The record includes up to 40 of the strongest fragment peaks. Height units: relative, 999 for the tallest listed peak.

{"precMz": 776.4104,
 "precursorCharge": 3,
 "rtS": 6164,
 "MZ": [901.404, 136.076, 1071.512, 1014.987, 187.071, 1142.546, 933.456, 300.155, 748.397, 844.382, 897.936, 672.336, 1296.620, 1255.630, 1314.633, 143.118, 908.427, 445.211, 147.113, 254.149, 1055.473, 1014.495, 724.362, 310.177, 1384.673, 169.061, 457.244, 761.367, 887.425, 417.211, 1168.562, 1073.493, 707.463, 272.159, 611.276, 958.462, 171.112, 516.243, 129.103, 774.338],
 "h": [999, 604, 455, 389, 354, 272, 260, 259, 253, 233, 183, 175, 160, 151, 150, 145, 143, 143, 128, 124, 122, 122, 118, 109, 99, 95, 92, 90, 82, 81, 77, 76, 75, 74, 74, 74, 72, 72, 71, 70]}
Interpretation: LRPGALVIADNADLC[+57.0215]PEYLAR
How sure: 60%
Labelled peaks: immonium Y (136.076), b7 (707.463), y6 (748.397), y7 (908.427)

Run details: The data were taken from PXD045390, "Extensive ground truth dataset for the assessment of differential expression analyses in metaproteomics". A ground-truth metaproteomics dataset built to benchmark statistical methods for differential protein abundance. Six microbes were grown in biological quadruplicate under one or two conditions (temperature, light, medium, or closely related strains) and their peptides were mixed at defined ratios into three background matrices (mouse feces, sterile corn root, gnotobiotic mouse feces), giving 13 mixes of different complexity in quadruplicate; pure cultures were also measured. The proteins had been digested by trypsin. Recorded with HCD fragmentation (instrument: Orbitrap Exploris 480).